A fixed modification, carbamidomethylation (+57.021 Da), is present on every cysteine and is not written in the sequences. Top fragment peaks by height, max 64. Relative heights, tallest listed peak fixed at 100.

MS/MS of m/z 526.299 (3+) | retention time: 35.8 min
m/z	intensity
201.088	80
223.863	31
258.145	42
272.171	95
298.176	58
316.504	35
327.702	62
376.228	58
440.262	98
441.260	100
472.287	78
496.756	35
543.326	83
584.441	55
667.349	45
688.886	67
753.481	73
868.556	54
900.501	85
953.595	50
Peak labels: 272.171 -> y5^2 | 298.176 -> internal-PTV | 327.702 -> b5^2 | 376.228 -> b6^2 | 472.287 -> y4 | 543.326 -> y5 | 688.886 -> y12^2
Peptide: SLK(lac)RPPPADAPTVR, probability 35%

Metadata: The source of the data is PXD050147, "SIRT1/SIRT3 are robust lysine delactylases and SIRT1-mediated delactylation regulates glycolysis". Sample organism: Homo sapiens. The protease here was trypsin. These are HCD spectra acquired on Q Exactive HF.